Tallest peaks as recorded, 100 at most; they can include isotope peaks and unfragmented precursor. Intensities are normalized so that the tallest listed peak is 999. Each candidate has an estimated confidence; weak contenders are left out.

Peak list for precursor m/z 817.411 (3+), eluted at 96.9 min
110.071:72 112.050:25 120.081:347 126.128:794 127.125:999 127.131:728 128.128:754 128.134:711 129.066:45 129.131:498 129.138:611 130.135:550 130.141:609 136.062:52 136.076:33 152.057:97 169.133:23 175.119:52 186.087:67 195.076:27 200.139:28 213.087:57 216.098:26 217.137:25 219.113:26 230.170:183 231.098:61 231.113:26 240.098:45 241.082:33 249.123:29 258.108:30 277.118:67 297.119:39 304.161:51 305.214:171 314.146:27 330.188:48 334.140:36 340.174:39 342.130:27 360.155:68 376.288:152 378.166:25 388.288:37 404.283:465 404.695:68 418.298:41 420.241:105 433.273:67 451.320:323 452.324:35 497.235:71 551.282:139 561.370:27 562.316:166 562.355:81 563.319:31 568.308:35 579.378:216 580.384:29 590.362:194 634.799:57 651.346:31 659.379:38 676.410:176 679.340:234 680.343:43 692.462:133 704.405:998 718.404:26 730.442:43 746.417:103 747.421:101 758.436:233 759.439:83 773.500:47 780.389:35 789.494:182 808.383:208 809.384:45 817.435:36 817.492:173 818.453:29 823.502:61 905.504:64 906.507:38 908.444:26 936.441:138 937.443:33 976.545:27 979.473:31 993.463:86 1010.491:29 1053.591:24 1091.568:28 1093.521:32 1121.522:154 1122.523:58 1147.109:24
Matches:
#1 (+304.21)-DMQEQGQFETEMLQK(+304.21), 99%
Mods: a TMTpro tag on the N-terminus and a TMTpro tag on K15
Elemental formula: C92[13C]14H170N22[15N]4O35S2
Share of listed intensity explained: 64%
Backbone bonds with an ion: 12 of 14
From protein: A-kinase anchor protein 9 (AKAP9, Q99996)
Position in protein: 2524-2538
Organism: Homo sapiens
Identified fragments:
imm F 120.081
reporter ion 126.128
reporter ion 127.125
reporter ion 127.131
reporter ion 128.128
reporter ion 128.134
reporter ion 129.131
reporter ion 129.138
reporter ion 130.135
reporter ion 130.141
tag ion 305.214
internal-QGQ 314.146
internal-FET-18 360.155
internal-FET 378.166
b1 420.241
y1 451.320
y1 iso1 452.324
b2 551.282
y2-18 561.370
y2-17 562.355
y2 579.378
y2 iso1 580.384
a3 651.346
b3 679.340
b3 iso1 680.343
y3 692.462
a4 780.389
b4 808.383
b4 iso1 809.384
y4 823.502
a5 908.444
b5 936.441
b5 iso1 937.443
b6 993.463
y6 1053.591
a7 1093.521
b7 1121.522
b7 iso1 1122.523

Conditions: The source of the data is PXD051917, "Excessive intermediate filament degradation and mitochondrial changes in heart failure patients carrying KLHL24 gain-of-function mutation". The sample was obtained from Homo sapiens. The protease used was trypsin. Fragmentation by HCD; spectra measured on Orbitrap Exploris 480.